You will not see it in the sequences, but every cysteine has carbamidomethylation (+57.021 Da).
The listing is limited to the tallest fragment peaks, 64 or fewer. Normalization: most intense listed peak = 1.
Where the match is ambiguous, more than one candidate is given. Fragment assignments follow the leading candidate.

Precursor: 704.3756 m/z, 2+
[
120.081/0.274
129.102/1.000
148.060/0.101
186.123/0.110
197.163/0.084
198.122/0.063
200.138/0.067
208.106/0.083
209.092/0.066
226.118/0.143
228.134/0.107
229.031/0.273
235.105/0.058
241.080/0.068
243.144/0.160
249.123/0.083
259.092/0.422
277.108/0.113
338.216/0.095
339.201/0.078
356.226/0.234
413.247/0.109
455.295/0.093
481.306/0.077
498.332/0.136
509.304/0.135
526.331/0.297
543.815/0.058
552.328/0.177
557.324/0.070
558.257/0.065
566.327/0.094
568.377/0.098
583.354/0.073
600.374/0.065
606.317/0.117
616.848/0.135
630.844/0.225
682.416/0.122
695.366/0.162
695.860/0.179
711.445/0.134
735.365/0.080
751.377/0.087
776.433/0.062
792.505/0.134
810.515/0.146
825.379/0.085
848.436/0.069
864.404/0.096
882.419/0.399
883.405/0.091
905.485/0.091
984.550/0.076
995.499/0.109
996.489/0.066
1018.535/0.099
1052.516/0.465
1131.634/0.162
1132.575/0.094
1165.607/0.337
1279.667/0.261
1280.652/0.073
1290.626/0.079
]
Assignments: 148.060 (y1 +E) | 882.419 (y8) | 995.499 (y9 +I) | 1052.516 (y10 +G) | 1165.607 (y11 +L) | 243.144 (b2 +KN) | 356.226 (b3 +L) | 413.247 (b4 +G) | 526.331 (b5 +I) | 583.354 (b6 +G) | 711.445 (b7 +K) | 810.515 (b8 +V) | 1131.634 (b11 +SSF) | 566.327 (b11++) | 630.844 (b12++ +E) | 259.092 (y2-H2O) | 864.404 (y8-H2O) | 226.118 (b2-NH3) | 338.216 (b3-H2O) | 339.201 (b3-NH3) | 509.304 (b5-NH3) | 792.505 (b8-H2O) | 557.324 (b11-H2O++) | 695.366 (parent-H2O++) | 695.860 (parent-NH3++) | 186.123 (GK internal) | 200.138 (NL-CO internal) | 228.134 (NL internal) | 235.105 (SF internal) | 120.081 (imm(F))
Best hit: KNLGIGKVSSFEE (almost certain, 99%)
Molecular formula: C62H102N16O21
Calculated mass: 1406.7405 Da
Matched intensity: 55%
Cleavages seen: 9 of 12
Protein match: Malate dehydrogenase, mitochondrial (MDH2, P40926)
Taxon: Homo sapiens

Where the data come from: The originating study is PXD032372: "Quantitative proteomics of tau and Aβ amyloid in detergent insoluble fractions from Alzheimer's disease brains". Organism(s): Homo sapiens. Experimental condition: material: frontal cortex; clinical group: Alzheimer's disease. Digestion enzyme: Lys-N. These are HCD spectra acquired on Orbitrap Eclipse.